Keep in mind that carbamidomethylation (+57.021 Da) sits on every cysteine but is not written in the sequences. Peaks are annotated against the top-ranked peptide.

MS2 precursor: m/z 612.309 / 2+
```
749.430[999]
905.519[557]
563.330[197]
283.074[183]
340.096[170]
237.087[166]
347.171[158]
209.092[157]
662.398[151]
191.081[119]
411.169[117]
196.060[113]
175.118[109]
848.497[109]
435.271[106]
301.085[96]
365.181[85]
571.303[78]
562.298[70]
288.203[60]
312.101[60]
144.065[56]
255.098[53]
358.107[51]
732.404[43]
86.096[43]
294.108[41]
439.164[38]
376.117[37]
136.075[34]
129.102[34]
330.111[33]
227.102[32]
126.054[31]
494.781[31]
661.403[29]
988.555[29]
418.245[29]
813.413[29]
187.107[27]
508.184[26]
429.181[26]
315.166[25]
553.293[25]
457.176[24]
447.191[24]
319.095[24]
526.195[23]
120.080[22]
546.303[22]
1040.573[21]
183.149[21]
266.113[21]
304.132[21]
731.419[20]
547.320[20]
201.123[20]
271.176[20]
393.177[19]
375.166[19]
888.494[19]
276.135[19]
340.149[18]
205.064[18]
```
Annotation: immonium L/I (86.096) | immonium F (120.080) | a1 (144.065) | y1 (175.118) | int(VS) (187.107) | int(M[+15.9949]G) (205.064) | b2-CH4SO (255.098) | y2-NH3 (271.176) | int(QF) (276.135) | y2 (288.203) | b2-H2O (301.085) | int(M[+15.9949]GV) (304.132) | int(SVQ) (315.166) | b2 (319.095) | b3-H2O (358.107) | b3 (376.117) | y3-NH3 (418.245) | y3 (435.271) | b4-H2O (457.176) | y4-NH3 (546.303) | y4 (563.330) | y5 (662.398) | y6-H2O (731.419) | y6-NH3 (732.404) | y6 (749.430) | y7 (848.497) | y8-NH3 (888.494) | y8 (905.519) | y9-CH4SO (988.555)
Sequence: [+42.0106]-EM[+15.9949]GVSVQFIR, high, 85% / something unlisted, very low, 15%
Explained intensity: 59%; Observed mass: 1222.603 Da; Order not shown by the fragments: E1-M2

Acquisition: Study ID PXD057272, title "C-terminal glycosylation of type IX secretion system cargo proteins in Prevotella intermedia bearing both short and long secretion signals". Sample origin: Prevotella intermedia ATCC 25611 = DSM 20706. The proteins underwent trypsin digestion. Data were collected on Orbitrap Fusion Lumos.